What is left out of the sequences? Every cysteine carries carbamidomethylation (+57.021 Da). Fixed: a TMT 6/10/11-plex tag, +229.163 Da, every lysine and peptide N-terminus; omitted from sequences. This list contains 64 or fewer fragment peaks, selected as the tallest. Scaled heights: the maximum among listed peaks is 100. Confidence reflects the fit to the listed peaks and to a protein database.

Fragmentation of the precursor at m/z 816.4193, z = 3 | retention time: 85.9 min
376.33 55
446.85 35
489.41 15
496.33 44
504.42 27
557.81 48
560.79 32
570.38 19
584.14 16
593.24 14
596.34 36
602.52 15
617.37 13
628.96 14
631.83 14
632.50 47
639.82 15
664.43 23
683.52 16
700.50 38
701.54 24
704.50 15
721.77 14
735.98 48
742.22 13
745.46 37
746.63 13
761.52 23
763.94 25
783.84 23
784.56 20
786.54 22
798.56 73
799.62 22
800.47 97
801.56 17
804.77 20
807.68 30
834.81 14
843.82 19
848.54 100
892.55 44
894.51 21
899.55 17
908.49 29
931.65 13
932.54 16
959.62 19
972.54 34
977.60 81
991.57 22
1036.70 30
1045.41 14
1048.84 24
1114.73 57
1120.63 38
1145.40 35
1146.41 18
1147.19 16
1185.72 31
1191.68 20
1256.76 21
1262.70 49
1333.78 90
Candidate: QCVQFVEAAAHESEQQK
Confidence: almost certain
Mods: only the fixed ones; Elemental formula: C99[13C]8H169N27[15N]2O34S; Cleavages seen: 14 of 16; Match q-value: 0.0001; From protein: Myomegalin (PDE4DIP, Q5VU43); Position in protein: 374-390; Species: Homo sapiens; Observed mass: 2446.236 Da; Residues whose order the peaks leave open: Q1-V3
Identified fragments:
376.33	y1
489.41	y6 2+
504.42	y2
593.24	y8 2+
596.34	b8 2+
617.37	b3
628.96	y9 2+
631.83	b9 2+
632.50	y3
664.43	y10 2+
735.98	b11 2+
745.46	b4
746.63	b4 isotope
761.52	y4
800.47	b12 2+
848.54	y5
892.55	b5
899.55	b14-H2O 2+
908.49	b14 2+
959.62	y6-H2O
972.54	b15 2+
977.60	y6
991.57	b6
1036.70	b16 2+
1114.73	y7
1120.63	b7
1185.72	y8
1191.68	b8
1256.76	y9
1262.70	b9
1333.78	b10

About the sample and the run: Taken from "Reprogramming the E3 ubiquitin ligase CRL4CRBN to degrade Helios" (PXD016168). Sample organism: Homo sapiens. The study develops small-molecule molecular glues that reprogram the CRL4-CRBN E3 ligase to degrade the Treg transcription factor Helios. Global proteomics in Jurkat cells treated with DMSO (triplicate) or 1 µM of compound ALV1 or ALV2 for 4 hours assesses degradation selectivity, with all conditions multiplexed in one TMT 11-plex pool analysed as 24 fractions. Conditions of this sample: run type: fraction series; strain: Jurkat; material: cells; health: T-cell acute lymphoblastic leukemia cell line; time: 4 hours; tmt channels: vehicle (DMSO) x3, ALV1 1 µM, ALV2 1 µM; fraction: 17. Proteolysis: trypsin. MS2 spectra: CID, acquired on Orbitrap Fusion Lumos. Fragment m/z values are accurate only to about 0.5.